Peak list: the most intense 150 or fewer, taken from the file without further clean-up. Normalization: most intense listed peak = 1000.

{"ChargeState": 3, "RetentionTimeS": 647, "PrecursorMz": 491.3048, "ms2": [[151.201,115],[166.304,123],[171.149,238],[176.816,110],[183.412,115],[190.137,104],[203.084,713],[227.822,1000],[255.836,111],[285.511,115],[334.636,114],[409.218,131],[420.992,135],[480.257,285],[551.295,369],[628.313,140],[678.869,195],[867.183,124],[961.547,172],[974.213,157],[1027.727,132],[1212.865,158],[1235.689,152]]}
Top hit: VVAKIPTIVAAAYR (0.90)
Molecular formula: C69H118N18O17
Matched intensity: 24%
Cleavages seen: 4 of 13
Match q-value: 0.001
Protein: GltA (gltA, A7KRX4)
Location: 32-45
Species: Campylobacter jejuni
Observed mass: 1470.893 Da
Annotated peaks:
a2: 171.15
y3: 409.22
y4: 480.26
y5: 551.30
y9: 961.55

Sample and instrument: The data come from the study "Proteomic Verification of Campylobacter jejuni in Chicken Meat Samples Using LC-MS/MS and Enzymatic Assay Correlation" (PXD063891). Taxonomy: Campylobacter jejuni. Protein digestion was performed with trypsin. Instrument for these spectra: Orbitrap Exploris 240.